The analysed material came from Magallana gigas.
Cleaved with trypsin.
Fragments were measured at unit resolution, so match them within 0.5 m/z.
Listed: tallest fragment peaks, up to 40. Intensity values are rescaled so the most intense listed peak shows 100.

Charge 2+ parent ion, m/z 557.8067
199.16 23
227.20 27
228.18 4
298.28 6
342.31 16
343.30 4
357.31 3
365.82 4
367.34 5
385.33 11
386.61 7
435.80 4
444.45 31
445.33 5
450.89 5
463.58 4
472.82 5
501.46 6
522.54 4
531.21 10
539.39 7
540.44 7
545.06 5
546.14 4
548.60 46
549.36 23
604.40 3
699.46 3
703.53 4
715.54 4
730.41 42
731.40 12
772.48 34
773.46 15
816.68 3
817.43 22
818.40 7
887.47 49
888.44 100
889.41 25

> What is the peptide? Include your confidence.
1. LLASPSEELR: very high

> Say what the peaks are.
199.16 [a2+], 227.20 [b2+], 298.28 [b3+], 357.31 [a4+], 365.82 [y6++], 367.34 [b4-H2O+], 385.33 [b4+], 501.46 [y9++], 548.60 [precursor-H2O++], 730.41 [y6+], 731.40 [y6+ M+1], 817.43 [y7+], 818.40 [y7+ M+1], 888.44 [y8+], 889.41 [y8+ M+1]

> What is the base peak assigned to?
m/z 888.44 corresponds to y8+, i.e. the last 8 residues (ASPSEELR), charge 1+.

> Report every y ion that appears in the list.
y6, y7, y8 and y9.

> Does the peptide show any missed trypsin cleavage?
Zero.

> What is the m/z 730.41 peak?
m/z 730.41 is identified as y6+, representing the last 6 residues (PSEELR), charge 1+.